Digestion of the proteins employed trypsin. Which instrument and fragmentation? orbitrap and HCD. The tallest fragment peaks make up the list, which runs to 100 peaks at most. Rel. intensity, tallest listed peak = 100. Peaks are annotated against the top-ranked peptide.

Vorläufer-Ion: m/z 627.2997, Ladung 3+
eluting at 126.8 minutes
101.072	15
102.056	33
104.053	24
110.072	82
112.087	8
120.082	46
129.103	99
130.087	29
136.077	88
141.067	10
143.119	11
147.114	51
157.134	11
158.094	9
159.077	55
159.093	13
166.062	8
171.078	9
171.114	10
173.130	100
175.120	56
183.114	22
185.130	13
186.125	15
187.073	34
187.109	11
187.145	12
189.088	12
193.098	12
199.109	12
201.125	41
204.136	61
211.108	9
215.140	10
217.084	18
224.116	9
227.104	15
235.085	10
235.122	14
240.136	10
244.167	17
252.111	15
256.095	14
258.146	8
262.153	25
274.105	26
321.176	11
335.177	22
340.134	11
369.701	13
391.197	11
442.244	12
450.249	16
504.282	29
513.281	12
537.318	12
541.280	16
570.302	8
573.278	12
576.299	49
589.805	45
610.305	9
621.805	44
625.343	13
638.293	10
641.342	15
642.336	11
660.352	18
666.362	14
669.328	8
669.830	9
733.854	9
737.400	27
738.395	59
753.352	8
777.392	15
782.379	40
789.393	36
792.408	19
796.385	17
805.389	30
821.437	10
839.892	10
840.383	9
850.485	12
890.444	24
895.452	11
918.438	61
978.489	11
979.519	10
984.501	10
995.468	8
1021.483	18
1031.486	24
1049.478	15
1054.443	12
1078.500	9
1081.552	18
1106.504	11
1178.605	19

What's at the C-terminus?
Arginine, written R.

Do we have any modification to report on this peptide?
Affirmative: oxidation on M10.

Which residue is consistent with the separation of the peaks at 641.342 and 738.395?
The peaks are 97.053 apart, matching proline (P) with residue mass 97.053.

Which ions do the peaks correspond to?
175.120 y1 +R, 262.153 y2 +S, 391.197 y3 +E, 504.282 y4 +L, 641.342 y5 +H, 321.176 y5^2+, 738.395 y6 +P, 369.701 y6^2+, 573.278 y9^2+ +PYM[Oxidation], 621.805 y10^2+ +P, 187.073 b2 +DA, 274.105 b3 +S, 638.293 b6 +LNH, 995.468 b9 +PPY, 158.094 y1-17, 821.437 y7-64, 984.501 y8-64, 1081.552 y9-64, 541.280 y9-64^2+, 1178.605 y10-64, 589.805 y10-64^2+, 256.095 b3-18, 1078.500 b10-64, 159.077 a2, 102.056 imm(E), 104.053 imm(M), 110.072 imm(H), 112.087 imm(R-17), 136.077 imm(Y)

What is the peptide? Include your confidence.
{"DASLNHPPYM[Oxidation]PHLESR": "very high, 99%"}